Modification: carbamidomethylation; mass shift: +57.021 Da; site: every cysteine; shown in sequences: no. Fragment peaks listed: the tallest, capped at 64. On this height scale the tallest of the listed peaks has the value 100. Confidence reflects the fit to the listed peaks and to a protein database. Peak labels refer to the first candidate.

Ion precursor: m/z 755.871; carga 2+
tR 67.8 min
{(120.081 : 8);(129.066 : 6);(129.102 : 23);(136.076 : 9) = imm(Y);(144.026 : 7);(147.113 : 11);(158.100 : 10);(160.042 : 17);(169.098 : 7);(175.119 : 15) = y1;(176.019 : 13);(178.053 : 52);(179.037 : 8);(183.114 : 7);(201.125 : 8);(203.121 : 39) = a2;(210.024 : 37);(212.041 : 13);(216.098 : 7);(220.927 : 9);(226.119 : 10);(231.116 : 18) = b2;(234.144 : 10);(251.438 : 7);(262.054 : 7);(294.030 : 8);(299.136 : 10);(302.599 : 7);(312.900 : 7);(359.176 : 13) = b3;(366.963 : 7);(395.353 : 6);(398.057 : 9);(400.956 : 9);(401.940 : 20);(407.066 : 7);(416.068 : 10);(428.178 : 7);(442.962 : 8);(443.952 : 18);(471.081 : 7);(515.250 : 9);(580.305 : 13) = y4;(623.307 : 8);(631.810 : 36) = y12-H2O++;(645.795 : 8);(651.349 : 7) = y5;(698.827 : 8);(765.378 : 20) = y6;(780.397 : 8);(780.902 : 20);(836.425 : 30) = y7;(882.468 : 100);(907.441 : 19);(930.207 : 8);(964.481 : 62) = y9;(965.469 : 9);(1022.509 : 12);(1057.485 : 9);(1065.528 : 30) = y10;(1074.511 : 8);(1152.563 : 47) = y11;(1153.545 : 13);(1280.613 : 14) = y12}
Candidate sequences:
1. MVQSTGAANAEYLR - 99%
Modified residues: none | Formula: C63H103N19O22S | Matched intensity: 35% | Cleavages seen: 9 of 13 | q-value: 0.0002

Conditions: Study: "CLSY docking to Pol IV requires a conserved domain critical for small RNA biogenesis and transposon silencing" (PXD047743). Sample source (organism): Arabidopsis thaliana. The sample: material: flowers, immunoprecipitated. The proteins had been digested by trypsin. Analysis was carried out on Q Exactive.